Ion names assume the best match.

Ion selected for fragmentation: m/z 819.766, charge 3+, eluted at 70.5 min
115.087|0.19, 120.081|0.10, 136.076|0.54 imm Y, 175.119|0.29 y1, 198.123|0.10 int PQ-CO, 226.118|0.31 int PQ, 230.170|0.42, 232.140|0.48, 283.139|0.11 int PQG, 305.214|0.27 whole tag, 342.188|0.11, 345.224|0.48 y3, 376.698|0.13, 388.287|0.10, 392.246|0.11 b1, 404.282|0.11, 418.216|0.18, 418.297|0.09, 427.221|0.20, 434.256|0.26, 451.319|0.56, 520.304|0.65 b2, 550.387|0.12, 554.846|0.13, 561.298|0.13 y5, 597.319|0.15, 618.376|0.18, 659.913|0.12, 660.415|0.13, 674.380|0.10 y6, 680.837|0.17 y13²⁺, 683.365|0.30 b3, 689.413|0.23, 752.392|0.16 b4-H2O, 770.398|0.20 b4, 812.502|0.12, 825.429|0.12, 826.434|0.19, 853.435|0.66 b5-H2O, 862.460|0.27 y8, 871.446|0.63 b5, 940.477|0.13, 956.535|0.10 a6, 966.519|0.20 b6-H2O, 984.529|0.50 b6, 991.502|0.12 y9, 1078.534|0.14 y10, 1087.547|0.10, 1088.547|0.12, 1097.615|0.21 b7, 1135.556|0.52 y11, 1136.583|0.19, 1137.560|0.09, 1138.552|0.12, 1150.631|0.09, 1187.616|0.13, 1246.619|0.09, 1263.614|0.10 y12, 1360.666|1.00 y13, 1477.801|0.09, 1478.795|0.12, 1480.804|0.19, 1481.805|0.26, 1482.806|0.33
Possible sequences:
#1 (tmtpro)-SQYSTLLPQGSESTLTDAVR [99%]
Elemental formula: C99[13C]7H174N26[15N]2O38 | Monoisotopic mass: 2456.2719 Da | Matched intensity: 56% | Cleavages seen: 16 of 19 | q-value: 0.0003 | Observed mass: 2456.276 Da

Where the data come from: organism=Arabidopsis thaliana. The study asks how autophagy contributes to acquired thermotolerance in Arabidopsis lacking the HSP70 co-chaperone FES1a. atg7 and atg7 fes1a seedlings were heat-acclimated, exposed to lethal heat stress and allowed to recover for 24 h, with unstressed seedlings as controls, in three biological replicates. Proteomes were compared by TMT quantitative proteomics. Recorded for this sample: material: seedlings; medium: MS solid medium. Peptides were produced with trypsin as the protease. The measurements used Q Exactive HF as the mass spectrometer and HCD for fragmentation.